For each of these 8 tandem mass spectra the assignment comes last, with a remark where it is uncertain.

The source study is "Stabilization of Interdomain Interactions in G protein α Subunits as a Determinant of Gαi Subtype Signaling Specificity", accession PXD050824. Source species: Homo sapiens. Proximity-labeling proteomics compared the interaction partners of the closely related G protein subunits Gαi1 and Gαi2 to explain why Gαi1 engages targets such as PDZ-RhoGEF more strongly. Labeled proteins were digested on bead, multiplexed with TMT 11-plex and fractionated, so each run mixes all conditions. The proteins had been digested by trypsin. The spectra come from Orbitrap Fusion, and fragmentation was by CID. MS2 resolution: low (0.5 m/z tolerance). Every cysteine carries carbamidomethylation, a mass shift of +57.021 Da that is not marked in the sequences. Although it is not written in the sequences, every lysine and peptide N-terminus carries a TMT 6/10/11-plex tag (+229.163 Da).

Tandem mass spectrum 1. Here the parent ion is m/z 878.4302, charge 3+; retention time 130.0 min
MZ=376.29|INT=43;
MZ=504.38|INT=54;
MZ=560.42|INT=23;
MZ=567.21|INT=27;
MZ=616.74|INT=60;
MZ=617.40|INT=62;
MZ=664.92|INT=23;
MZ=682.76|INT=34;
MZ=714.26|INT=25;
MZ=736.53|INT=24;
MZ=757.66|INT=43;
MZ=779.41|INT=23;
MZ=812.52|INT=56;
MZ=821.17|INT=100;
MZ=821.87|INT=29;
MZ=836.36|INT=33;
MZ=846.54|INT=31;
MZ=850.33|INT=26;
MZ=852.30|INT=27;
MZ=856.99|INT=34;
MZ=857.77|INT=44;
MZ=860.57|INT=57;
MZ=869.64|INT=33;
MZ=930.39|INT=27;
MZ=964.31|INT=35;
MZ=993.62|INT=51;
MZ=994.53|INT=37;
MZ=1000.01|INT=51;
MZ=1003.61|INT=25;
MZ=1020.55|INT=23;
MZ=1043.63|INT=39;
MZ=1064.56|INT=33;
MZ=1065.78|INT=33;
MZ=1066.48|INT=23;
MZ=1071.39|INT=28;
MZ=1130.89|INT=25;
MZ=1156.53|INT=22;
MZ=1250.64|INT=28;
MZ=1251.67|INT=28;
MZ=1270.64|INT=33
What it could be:
1) NFQCVDASVLNYDCDVQK	0.90
Formula: C107[13C]8H179N27[15N]2O37S2 | Calculated monoisotopic mass: 2632.2667 Da | Precursor mass error: +0.8 ppm | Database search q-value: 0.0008 | Source protein: Disintegrin and metalloproteinase domain-containing protein 9 (ADAM9, Q13443) | Neutral mass: 2632.269 Da
Ion assignments: 821.17 [y12^2 or b12^2] | 504.38 [y2] | 993.62 [y6] | 376.29 [y1] | 994.53 [y6 13C] | 682.76 [b10^2] | 869.64 [b13-H2O^2 or y13-H2O^2] | 1064.56 [b7] | 1270.64 [y8] | 1250.64 [b9] | 1251.67 [b9 13C] | 779.41 [b4] | 1156.53 [y7]

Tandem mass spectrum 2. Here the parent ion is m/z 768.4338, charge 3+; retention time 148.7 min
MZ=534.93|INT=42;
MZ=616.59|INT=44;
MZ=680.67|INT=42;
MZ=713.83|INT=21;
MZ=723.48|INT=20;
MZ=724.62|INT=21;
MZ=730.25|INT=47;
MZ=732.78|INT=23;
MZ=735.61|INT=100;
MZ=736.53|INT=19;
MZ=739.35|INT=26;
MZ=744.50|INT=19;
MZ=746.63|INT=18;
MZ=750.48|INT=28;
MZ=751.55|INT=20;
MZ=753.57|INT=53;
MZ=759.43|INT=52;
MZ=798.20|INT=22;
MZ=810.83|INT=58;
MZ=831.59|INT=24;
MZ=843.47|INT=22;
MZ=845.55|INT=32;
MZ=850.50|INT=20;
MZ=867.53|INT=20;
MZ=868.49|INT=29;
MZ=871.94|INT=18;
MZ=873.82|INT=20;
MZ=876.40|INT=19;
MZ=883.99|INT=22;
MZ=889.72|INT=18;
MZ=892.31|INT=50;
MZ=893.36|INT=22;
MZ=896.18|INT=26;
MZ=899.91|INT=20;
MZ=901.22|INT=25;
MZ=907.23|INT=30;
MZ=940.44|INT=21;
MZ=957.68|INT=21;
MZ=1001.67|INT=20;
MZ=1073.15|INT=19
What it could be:
1) LDVLVNNAYAGVQTILNTR	0.75
Neutral mass: 2302.280 Da
Ion assignments: 892.31 [b15-H2O^2] | 730.25 [b12^2] | 616.59 [y5 or b9^2] | 680.67 [b11^2] | 845.55 [y7] | 901.22 [b15^2] | 957.68 [b16^2] | 1001.67 [y9]

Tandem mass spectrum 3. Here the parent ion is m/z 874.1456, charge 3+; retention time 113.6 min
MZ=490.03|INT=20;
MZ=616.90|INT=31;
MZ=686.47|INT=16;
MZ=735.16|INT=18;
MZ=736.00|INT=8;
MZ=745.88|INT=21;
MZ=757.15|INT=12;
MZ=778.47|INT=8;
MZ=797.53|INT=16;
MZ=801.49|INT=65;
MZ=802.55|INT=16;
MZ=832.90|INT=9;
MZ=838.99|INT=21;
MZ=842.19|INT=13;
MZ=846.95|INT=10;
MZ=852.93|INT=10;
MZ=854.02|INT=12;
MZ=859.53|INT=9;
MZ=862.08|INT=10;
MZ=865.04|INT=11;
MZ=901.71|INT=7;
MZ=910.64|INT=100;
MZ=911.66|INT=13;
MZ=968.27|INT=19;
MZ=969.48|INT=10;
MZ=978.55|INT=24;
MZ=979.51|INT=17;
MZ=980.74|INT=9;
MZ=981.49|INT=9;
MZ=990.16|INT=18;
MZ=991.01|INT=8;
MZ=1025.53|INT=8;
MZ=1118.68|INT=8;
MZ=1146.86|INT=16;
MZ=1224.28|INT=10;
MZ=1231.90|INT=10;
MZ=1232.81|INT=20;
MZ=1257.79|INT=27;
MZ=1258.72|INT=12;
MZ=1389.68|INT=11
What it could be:
1) VLEDDPEATYTTSGGKIPIR	0.90
Formula: C110[13C]8H192N26[15N]2O38 | Calculated monoisotopic mass: 2619.4161 Da | Precursor mass error: -0.4 ppm | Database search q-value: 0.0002 | Source protein: Ephrin type-A receptor 2 (EPHA2, P29317) | Neutral mass: 2619.415 Da
Ion assignments: 910.64 [y15^2] | 801.49 [b5] | 968.27 [y16^2] | 686.47 [b4] | 1146.86 [y19^2] | 797.53 [y13^2] | 802.55 [b5 13C] | 862.08 [y14^2] | 1118.68 [b17^2] | 1025.53 [y17^2] | 901.71 [y15-H2O^2]

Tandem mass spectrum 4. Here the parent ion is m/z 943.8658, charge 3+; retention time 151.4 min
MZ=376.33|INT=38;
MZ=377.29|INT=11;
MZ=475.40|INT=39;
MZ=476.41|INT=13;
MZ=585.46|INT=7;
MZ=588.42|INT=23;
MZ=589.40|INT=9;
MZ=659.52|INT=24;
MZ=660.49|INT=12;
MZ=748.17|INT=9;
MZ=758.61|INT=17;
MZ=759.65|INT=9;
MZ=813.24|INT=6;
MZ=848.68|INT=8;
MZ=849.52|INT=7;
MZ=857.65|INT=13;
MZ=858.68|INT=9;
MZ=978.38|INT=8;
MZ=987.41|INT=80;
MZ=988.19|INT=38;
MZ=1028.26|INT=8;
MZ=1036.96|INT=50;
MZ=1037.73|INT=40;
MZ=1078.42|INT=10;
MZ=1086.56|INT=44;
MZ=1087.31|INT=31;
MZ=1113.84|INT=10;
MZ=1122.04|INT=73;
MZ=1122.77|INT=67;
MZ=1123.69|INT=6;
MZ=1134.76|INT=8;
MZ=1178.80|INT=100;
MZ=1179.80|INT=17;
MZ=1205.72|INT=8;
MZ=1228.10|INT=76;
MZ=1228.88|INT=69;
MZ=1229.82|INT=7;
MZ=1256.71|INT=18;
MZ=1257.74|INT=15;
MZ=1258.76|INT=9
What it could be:
1) LLEPICDADPSALANYVVALVK	0.90
Formula: C123[13C]8H215N27[15N]2O37S | Calculated monoisotopic mass: 2828.5763 Da | Precursor mass error: -0.3 ppm | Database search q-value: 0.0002 | Source protein: RNA-binding protein 27 (RBM27, Q9P2N5) | Neutral mass: 2828.576 Da
Ion assignments: 987.41 [b16^2] | 1228.10 [b21^2] | 1122.04 [b19^2] | 1036.96 [b17^2] | 1086.56 [b18^2] | 475.40 [y2] | 376.33 [y1] | 659.52 [y4] | 588.42 [y3] | 1256.71 [b9] | 758.61 [y5] | 1257.74 [b9 13C] | 857.65 [y6] | 476.41 [y2 13C] | 660.49 [y4 13C] | 377.29 [y1 13C] | 858.68 [y6 13C] | 589.40 [y3 13C] | 759.65 [y5 13C] | 1134.76 [y8] | 848.68 [b14^2] | 1205.72 [y9] | 585.46 [b3] | 813.24 [b13^2]

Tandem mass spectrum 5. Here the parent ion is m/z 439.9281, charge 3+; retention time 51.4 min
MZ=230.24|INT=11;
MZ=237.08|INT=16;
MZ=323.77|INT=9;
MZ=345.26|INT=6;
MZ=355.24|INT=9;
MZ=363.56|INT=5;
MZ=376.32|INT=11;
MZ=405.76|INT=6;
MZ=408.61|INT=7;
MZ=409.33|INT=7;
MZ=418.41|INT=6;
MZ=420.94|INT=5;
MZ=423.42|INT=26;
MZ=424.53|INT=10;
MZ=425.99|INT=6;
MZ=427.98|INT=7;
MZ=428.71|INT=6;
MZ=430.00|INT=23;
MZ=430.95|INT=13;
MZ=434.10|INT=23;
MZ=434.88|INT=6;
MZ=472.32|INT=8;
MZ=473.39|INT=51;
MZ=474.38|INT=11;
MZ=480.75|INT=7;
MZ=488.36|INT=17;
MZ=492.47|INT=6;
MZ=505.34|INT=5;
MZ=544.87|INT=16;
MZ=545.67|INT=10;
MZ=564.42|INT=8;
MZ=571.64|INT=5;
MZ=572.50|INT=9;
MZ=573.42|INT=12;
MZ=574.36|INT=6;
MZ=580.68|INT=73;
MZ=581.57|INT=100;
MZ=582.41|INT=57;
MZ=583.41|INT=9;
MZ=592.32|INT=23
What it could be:
1) SMGSPRPK	0.95
Formula: C51[13C]8H102N14[15N]2O15S | Calculated monoisotopic mass: 1316.7640 Da | Precursor mass error: -1.2 ppm | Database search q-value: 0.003 | Source protein: Beta-adducin (ADD2, P35612) | Neutral mass: 1316.762 Da
Ion assignments: 473.39 [y2] | 423.42 [b6^2] | 592.32 [b4] | 434.10 [precursor-H2O^3] | 474.38 [y2 13C] | 376.32 [y1] | 345.26 [b5^2] | 505.34 [b3]

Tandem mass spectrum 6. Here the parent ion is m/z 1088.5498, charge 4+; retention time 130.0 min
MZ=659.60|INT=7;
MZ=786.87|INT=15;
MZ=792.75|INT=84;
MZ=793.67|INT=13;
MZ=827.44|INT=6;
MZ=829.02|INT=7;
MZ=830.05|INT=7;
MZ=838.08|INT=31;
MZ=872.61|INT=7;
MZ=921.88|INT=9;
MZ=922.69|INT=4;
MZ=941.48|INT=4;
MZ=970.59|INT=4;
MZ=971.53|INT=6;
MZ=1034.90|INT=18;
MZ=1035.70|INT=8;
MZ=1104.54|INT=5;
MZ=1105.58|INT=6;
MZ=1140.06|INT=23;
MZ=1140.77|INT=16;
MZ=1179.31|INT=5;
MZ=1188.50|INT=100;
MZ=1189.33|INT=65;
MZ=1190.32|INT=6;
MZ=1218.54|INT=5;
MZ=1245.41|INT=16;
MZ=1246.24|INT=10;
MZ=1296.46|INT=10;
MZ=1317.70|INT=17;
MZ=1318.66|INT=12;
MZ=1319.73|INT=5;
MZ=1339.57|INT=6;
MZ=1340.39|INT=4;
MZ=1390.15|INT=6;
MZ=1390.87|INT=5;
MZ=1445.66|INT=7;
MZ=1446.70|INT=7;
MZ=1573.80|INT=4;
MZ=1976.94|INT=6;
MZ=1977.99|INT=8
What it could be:
1) GDDYFNYNVQQTSTNPPLPEPGYFTKPPIAAHASR	0.90
Formula: C192[13C]8H294N48[15N]2O59 | Calculated monoisotopic mass: 4350.1751 Da | Precursor mass error: -1.2 ppm | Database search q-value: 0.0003 | Source protein: E3 SUMO-protein ligase RanBP2 (RANBP2, P49792) | Neutral mass: 4350.170 Da
Ion assignments: 1188.50 [y20^2] | 792.75 [y20^3] | 838.08 [b12^2] | 1140.06 [y19^2] | 1034.90 [y17^2] | 1317.70 [b9 or y33^3] | 1245.41 [y21^2] | 786.87 [y20-H2O^3 or y20-NH3^3] | 921.88 [y15^2] | 1977.99 [b15 13C] | 1446.70 [b10 13C] | 1445.66 [b10] | 1339.57 [y23^2] | 827.44 [b5] | 1976.94 [b15] | 1390.15 [y24^2] | 1104.54 [b7] | 1179.31 [y20-H2O^2] | 1218.54 [b8] | 941.48 [b6] | 1573.80 [b11]

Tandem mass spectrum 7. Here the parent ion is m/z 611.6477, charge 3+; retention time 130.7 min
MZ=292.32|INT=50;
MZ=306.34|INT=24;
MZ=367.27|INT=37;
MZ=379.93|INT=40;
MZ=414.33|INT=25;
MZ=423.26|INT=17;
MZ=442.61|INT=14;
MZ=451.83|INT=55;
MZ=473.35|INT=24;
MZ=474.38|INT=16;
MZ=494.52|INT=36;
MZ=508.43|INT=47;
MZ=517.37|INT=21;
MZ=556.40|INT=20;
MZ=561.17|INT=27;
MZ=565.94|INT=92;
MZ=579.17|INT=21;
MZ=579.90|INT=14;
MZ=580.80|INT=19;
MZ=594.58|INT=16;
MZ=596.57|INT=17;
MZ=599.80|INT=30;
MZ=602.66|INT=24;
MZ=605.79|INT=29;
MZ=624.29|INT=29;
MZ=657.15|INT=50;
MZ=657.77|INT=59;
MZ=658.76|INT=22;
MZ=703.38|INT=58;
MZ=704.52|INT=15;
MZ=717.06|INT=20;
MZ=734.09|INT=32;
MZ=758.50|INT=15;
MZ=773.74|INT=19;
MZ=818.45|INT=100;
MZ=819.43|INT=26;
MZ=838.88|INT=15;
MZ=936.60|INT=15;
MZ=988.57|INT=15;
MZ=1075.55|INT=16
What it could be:
1) HPFFSGIDWDNIR	0.99
Formula: C83[13C]4H122N21[15N]O22 | Calculated monoisotopic mass: 1831.9209 Da | Precursor mass error: +0.2 ppm | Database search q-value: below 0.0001 | Source protein: Serine/threonine-protein kinase MRCK alpha (CDC42BPA, Q5VT25) | Neutral mass: 1831.921 Da
Ion assignments: 818.45 [y6] | 565.94 [b8^2] | 703.38 [y5] | 451.83 [b6^2] | 508.43 [b7^2] | 379.93 [b4^2] | 367.27 [b1] | 494.52 [y8^2] | 734.09 [y12^2] | 605.79 [precursor-H2O^3] | 819.43 [y6 13C] | 306.34 [b3^2] | 517.37 [y4] | 773.74 [b11^2] | 423.26 [b5^2] | 1075.55 [y9] | 988.57 [y8] | 758.50 [b4] | 704.52 [y5 13C]

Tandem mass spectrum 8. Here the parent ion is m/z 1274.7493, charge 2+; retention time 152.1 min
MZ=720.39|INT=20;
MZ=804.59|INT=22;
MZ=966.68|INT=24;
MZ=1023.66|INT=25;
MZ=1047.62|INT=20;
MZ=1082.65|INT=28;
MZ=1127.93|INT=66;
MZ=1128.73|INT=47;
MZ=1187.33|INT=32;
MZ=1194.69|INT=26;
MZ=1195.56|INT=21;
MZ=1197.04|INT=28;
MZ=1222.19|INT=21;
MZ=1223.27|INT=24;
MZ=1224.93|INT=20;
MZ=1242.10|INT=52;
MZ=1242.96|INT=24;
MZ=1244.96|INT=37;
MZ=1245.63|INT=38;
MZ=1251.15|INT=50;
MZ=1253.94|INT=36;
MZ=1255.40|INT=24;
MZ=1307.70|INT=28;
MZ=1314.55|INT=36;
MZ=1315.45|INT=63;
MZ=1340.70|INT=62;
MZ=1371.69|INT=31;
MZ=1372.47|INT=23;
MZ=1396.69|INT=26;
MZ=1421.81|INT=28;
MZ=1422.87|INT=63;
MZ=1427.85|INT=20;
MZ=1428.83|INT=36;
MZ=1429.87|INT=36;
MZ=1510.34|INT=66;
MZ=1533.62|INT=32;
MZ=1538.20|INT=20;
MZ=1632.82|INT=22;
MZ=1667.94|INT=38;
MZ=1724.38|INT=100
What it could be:
1) DYVLNCSILNPLLTLLTK	0.90
Formula: C111[13C]8H200N24[15N]2O32S | Calculated monoisotopic mass: 2547.4752 Da | Precursor mass error: +3.5 ppm | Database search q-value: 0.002 | Source protein: Importin subunit alpha-7 (KPNA6, O60684) | Neutral mass: 2547.484 Da
Ion assignments: 1127.93 [y8] | 1242.10 [y9] | 1128.73 [y8 13C] | 1421.81 [b10] | 1307.70 [b9] | 1194.69 [b8] | 966.68 [a6] | 1242.96 [y9 13C] | 804.59 [y5] | 1195.56 [b8 13C] | 1224.93 [y9-NH3] | 720.39 [b4]